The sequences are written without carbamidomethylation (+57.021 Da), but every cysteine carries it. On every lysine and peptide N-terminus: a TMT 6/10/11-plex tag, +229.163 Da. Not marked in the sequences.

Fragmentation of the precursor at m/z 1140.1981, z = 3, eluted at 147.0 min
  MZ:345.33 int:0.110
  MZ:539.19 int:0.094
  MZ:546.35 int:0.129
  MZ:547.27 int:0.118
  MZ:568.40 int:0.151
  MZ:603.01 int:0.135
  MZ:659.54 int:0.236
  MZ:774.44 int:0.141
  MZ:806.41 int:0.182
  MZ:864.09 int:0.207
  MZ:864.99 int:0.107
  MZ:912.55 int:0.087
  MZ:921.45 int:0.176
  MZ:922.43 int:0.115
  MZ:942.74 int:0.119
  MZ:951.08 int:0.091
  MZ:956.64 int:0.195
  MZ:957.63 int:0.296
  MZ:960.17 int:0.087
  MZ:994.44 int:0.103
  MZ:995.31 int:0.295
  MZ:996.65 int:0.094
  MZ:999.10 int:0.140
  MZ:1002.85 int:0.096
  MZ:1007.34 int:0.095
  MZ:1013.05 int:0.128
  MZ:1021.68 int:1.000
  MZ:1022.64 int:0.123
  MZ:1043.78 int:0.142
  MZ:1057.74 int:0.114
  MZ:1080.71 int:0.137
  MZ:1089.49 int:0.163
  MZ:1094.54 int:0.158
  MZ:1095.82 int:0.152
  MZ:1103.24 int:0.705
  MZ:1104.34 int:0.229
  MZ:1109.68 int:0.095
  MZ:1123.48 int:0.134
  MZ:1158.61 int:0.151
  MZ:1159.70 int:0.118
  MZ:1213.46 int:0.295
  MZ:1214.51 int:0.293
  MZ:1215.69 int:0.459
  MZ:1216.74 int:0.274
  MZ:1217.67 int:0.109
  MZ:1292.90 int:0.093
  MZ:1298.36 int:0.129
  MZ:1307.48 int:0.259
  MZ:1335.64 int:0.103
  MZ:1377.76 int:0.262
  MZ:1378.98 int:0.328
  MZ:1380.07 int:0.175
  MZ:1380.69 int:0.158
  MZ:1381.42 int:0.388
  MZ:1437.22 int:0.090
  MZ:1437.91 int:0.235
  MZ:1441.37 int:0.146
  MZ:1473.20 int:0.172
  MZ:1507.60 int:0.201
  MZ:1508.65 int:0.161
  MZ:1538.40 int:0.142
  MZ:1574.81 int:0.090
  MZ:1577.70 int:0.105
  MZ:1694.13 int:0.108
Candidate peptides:
1) DGHGPAWANSLFEDN[+0.9840]AEYGYGMFLATAQR (0.65)
2) DGHGPAWANSLFEDNAEYGYGMFLATAQR selected as M+1 (0.10)
3) DGHGPAWAN[+0.9840]SLFEDNAEYGYGMFLATAQR (0.05)
Peak labels, taking the likeliest candidate:
345.33,b1
539.19,b3
546.35,y5
568.40,b9++ or a4
659.54,y6
806.41,y7 or b13++
864.09,b14++
912.55,b15-H2O++
921.45,b15++
960.17,y17-H2O++
994.44,y9
1021.68,b8 or b17++
1103.24,b18++
1213.46,b20++
1298.36,b22-H2O++
1307.48,b22++
1335.64,b11
1377.76,y12
1380.69,b23++
1437.22,b24++
1577.70,y14

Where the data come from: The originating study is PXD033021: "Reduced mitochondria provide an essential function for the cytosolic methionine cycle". Sample source (organism): Paratrimastix pyriformis. Sample details: material: cells; tmt channels: differential centrifugation subcellular fractions (LOPIT). Digestion enzyme: trypsin. Fragmentation was carried out by CID, with Orbitrap Fusion as the instrument. The fragment scans are low resolution (about ±0.5 m/z).